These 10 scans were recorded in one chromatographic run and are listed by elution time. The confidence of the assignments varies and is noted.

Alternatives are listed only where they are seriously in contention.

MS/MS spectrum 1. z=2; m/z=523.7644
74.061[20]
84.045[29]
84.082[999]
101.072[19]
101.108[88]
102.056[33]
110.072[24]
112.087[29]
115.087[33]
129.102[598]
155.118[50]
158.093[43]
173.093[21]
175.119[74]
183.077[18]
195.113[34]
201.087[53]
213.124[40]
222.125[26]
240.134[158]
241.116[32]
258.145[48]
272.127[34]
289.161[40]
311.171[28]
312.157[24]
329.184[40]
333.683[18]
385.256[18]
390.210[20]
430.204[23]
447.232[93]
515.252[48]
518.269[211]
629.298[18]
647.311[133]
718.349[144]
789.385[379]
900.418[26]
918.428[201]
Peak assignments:
74.061: immonium T
84.045: immonium E-H2O
84.082: immonium K-NH3
101.108: a1
102.056: immonium E
112.087: immonium R-NH3
158.093: y1-NH3
173.093: int. EA-CO
175.119: y1
183.077: int. EA-H2O
201.087: int. EA
240.134: b2-H2O
241.116: b2-NH3
258.145: b2
289.161: y3
311.171: b3-H2O
312.157: b3-NH3
329.184: b3
390.210: y4
430.204: y5-NH3
447.232: y5
515.252: precursor-NH3 2+
518.269: y6
629.298: y7-H2O
647.311: y7
718.349: y8
789.385: y9
900.418: y10-H2O
918.428: y10
ID: KEAAEAGTGGR
Assignment confidence: 99%
Bonds covered: 9 of 10
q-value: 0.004
Species: Mycolicibacterium smegmatis

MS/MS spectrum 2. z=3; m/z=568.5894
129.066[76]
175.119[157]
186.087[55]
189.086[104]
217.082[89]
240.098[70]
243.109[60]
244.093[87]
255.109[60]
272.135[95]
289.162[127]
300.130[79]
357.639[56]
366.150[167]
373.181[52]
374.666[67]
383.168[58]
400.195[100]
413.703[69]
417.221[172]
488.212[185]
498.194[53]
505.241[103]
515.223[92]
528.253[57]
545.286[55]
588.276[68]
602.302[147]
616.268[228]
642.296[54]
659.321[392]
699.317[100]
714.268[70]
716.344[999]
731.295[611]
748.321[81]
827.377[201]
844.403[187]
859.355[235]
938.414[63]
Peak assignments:
175.119: y1
186.087: int. QG
189.086: a2
217.082: b2
243.109: int. QN
244.093: int. DQ
272.135: y2-NH3
289.162: y2
300.130: int. QGGG
357.639: b6-NH3 2+
366.150: b6 2+
373.181: b3
400.195: y3-NH3
417.221: y3
488.212: b4
515.223: int. RDQD
528.253: y4-NH3
588.276: a5
602.302: y5
616.268: b5
642.296: y6-NH3
659.321: y6
699.317: y7-NH3
714.268: b6-NH3
716.344: y7
731.295: b6
827.377: y8-NH3
844.403: y8
859.355: b7
ID: SERDQDQQGGGQQNR with an M+1 precursor
Assignment confidence: 99%
Bonds covered: 12 of 14
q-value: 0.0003
Species: Mycolicibacterium smegmatis

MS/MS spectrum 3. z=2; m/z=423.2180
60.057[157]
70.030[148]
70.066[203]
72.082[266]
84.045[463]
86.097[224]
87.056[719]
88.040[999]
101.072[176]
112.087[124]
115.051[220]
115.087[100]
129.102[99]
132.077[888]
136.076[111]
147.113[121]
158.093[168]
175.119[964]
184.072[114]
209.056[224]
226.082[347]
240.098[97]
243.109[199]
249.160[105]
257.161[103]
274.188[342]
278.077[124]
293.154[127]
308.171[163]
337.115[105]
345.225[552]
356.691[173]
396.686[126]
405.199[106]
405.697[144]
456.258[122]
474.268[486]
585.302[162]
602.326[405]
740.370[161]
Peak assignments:
72.082: immonium V
84.045: immonium E-H2O
87.056: a1
101.072: immonium Q
112.087: immonium R-NH3
158.093: y1-NH3
175.119: y1
226.082: b2-NH3
243.109: b2
257.161: y2-NH3
274.188: y2
293.154: y5-NH3 2+
345.225: y3
356.691: y6-H2O 2+
456.258: y4-H2O
474.268: y4
585.302: y5-NH3
602.326: y5
ID: NQQEAVR with an M+1 precursor
Assignment confidence: 99%
Bonds covered: 5 of 6
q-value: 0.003
Species: Mycolicibacterium smegmatis

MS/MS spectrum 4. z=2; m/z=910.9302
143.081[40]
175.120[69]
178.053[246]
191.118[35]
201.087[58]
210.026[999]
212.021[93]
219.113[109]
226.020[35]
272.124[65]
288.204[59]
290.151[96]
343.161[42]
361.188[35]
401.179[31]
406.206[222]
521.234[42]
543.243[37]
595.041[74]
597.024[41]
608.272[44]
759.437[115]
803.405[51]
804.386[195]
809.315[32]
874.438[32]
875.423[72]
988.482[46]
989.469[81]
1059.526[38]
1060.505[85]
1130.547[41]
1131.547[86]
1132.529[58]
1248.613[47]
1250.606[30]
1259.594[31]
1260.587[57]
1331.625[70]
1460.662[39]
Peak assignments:
175.120: y1
191.118: a2
219.113: b2
272.124: int. AAE
290.151: b3
343.161: int. AAAE
361.188: b4
406.206: y4
521.234: y5
543.243: int. PVSN[+0.9840]GS
608.272: y6
804.386: y8
875.423: y9
989.469: y10
1060.505: y11
1131.547: y12
1260.587: y13
1331.625: y14
1460.662: y15
ID: FAAAEAEAANAPVSN[+0.9840]GSSR
Assignment confidence: 99%
Bonds covered: 14 of 18
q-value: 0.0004
Species: Mycolicibacterium smegmatis

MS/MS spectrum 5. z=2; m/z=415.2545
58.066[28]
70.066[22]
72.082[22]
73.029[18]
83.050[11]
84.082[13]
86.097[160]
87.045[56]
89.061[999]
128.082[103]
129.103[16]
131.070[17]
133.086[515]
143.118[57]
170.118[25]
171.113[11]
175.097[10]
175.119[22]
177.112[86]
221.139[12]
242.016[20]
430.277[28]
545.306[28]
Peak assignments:
72.082: immonium V
86.097: immonium L/I
143.118: a2
171.113: b2
175.119: y1
430.277: y4
545.306: y5
ID: GLIDVGVR with an M+1 precursor
Assignment confidence: 80%

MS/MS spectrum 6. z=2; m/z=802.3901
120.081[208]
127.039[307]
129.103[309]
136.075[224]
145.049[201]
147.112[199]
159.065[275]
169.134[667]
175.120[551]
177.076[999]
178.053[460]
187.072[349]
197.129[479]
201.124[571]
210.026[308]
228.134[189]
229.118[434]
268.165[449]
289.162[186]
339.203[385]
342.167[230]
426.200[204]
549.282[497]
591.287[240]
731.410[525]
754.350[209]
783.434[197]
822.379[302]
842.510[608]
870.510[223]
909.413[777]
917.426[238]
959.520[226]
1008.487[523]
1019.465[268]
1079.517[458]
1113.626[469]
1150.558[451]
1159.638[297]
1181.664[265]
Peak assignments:
136.075: immonium Y
175.120: y1
201.124: a2
229.118: b2
289.162: y3
591.287: y6
754.350: y7
917.426: y8
ID: DLVQQTYYSTNGGR with an M+2 precursor
Assignment confidence: 80%

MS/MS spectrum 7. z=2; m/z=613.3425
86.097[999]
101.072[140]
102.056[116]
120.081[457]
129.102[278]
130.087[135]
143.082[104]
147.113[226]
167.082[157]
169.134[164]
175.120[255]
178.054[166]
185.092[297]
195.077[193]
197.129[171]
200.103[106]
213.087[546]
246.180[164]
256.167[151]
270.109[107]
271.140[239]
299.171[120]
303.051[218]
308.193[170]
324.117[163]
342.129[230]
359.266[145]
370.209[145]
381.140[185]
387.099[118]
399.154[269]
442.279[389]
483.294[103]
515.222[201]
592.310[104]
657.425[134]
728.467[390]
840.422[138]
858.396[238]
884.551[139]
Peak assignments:
86.097: immonium L/I
101.072: immonium Q
102.056: immonium E
129.102: y1-H2O
130.087: y1-NH3
143.082: int. AA
147.113: y1
185.092: a2
195.077: b2-H2O
200.103: int. AQ
213.087: b2
246.180: y2
271.140: int. AAQ
299.171: int. AQV
324.117: b3-H2O
342.129: b3
359.266: y3
370.209: int. VAAQ
381.140: b4-H2O
399.154: b4
657.425: y6
728.467: y7
884.551: y9
ID: [+26.0157]-EGEGVAAQVLVK
Assignment confidence: 75%

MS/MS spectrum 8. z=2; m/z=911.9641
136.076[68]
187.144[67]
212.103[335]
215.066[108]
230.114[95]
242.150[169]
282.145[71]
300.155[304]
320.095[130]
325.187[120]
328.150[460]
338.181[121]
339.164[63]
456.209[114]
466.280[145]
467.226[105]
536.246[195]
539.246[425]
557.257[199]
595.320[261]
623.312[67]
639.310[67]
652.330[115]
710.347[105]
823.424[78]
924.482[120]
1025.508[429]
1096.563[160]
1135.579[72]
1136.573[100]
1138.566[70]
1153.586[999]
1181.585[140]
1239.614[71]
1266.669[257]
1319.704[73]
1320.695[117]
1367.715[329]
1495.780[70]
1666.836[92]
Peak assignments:
136.076: immonium Y
212.103: int. QT-H2O
215.066: b2
230.114: int. QT
242.150: int. LQ
300.155: a3
328.150: b3
456.209: b4
466.280: y3
539.246: b5-H2O
557.257: b5
595.320: y4
652.330: b6-H2O
710.347: y5
823.424: y6
924.482: y7
1096.563: y9
1135.579: y10-H2O
1136.573: y10-H2O iso1
1153.586: y10
1266.669: y11
1367.715: y12
1495.780: y13
ID: [+27.9949]-GELQTIGATTLDEYRK
Assignment confidence: 90%
Bonds covered: 11 of 15
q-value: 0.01
Species: Mycolicibacterium smegmatis

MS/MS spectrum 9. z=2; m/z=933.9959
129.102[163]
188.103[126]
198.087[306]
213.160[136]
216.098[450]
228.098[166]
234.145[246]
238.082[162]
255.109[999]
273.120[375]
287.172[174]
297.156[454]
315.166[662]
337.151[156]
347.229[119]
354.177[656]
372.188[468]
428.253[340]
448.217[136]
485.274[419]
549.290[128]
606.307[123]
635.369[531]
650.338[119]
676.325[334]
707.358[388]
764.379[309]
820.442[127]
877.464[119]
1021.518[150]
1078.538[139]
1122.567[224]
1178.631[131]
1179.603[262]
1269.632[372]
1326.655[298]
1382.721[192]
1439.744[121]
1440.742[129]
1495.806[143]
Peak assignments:
129.102: y1-H2O
213.160: int. VL
234.145: y2
255.109: b2-H2O
273.120: b2
297.156: int. SNL-H2O
315.166: int. SNL
347.229: y3
354.177: b3-H2O
372.188: b3
485.274: b4
549.290: y5
650.338: y6
707.358: y7
820.442: y8
1021.518: y10
1122.567: y11
1269.632: y12
1382.721: y13
1495.806: y14
ID: [+57.0215]-NTVLIFTSNLGTSDISK
Assignment confidence: 70%

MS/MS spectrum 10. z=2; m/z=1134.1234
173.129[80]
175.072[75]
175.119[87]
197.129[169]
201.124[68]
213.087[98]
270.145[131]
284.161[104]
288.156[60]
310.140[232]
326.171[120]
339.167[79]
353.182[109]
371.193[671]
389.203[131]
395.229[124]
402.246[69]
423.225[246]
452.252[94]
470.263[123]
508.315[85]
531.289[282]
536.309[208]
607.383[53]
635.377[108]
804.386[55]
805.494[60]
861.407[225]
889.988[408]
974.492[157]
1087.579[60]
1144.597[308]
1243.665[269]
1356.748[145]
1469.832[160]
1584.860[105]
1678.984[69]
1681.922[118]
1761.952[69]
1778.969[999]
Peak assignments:
173.129: int. SI-CO
175.072: b2
175.119: y1
197.129: int. VP
201.124: int. SI
213.087: int. PD
270.145: b3-H2O
288.156: b3
310.140: int. PPD
326.171: int. PDI
371.193: b4-H2O
389.203: b4
395.229: int. TVPP
402.246: y3
423.225: int. PPDI
470.263: b5-H2O
531.289: y4
536.309: int. PPDII
635.377: int. PPDIIV
804.386: y7
861.407: y8
889.988: y17 2+
974.492: y9
1087.579: y10
1144.597: y11
1243.665: y12
1356.748: y13
1469.832: y14
1584.860: y15
1681.922: y16
1761.952: y17-NH3
1778.969: y17
ID: SSITVPPDIIVGLLGSADENLR with an M+1 precursor
Assignment confidence: 99%
Bonds covered: 17 of 21
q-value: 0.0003
Species: Mycolicibacterium smegmatis

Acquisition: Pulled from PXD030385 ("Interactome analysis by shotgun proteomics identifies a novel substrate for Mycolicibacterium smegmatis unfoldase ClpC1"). In terms of species, the sample is from Mycolicibacterium smegmatis MC2 155. The sample: strain: MC2155; treatment: anti-FLAG co-immunoprecipitation. Cleavage enzyme: trypsin. Spectra were acquired on Q Exactive.